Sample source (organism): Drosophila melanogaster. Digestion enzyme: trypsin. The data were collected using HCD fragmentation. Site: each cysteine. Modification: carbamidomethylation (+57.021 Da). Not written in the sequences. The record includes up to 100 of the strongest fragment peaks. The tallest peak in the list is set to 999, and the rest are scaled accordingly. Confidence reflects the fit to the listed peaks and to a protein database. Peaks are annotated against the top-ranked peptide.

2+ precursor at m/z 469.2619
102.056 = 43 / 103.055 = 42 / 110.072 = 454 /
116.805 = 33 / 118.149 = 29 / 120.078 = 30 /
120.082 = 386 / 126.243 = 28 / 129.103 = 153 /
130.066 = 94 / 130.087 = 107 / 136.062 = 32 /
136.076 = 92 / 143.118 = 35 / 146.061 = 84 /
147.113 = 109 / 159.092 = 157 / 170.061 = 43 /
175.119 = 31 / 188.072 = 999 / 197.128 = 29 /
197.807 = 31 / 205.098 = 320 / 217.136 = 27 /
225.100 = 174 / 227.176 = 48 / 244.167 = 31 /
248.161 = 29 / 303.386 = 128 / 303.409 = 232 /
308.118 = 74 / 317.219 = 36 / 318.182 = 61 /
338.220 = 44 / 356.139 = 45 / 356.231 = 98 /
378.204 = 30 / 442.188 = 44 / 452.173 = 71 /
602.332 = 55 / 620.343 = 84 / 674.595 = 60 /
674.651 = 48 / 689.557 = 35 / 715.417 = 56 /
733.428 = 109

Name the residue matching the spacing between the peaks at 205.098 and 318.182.
The difference is 113.084, which corresponds to leucine or isoleucine (L/I), residue mass 113.084.

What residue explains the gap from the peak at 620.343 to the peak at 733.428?
Here the gap is 113.085, a match for leucine or isoleucine (L/I) with its residue mass of 113.084.

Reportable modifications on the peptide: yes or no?
Modifications to report: none.

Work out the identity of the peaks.
mz,ion
205.10,y1
159.09,imm W
733.43,b6
356.23,b3
136.08,imm Y
620.34,b5
318.18,y2
715.42,b6-H2O
602.33,b5-H2O
338.22,b3-H2O
378.20,int. IYT

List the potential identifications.
KNIYTLW (90%)

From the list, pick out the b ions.
b3, b5 and b6.